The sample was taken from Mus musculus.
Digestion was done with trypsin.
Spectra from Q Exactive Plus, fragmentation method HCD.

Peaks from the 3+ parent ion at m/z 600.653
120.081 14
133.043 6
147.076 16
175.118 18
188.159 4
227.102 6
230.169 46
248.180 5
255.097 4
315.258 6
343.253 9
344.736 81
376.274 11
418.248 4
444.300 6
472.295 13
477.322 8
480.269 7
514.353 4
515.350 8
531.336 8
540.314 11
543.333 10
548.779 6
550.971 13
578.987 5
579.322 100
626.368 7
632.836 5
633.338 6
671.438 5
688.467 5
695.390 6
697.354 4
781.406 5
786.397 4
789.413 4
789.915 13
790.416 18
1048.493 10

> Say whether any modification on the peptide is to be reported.
Yes. Reportable: a TMT 6/10/11-plex tag on the N-terminus, oxidation on M4, carbamidomethylation on C5 and a TMT 6/10/11-plex tag on K10.

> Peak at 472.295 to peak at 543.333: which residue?
The spacing comes out at 71.038. That corresponds to alanine (A), residue mass 71.037.

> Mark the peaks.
[(175.12, "y1 +R"), (688.47, "y4 +GVK[TMT6plex]"), (344.74, "y4++"), (343.25, "b1 +[TMT6plex]-L"), (472.30, "b2 +E"), (543.33, "b3 +A"), (515.35, "y2-NH3"), (671.44, "y4-NH3"), (626.37, "b4-CH4SO"), (786.40, "b5-CH4SO"), (1048.49, "b7-CH4SO"), (315.26, "a1"), (444.30, "a2"), (579.32, "parent-CH4SO+++"), (514.35, "int. GVK[TMT6plex]"), (120.08, "imm. F"), (133.04, "imm. C(cam)"), (230.17, "intact tag")]

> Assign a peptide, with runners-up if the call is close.
- [TMT6plex]-LEAM[Oxidation]C[Carbamidomethyl]FDGVK[TMT6plex]R (confidence 99%)

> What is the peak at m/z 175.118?
m/z 175.118: y1, the last residue (R), charge 1+.

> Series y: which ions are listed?
y1 and y4.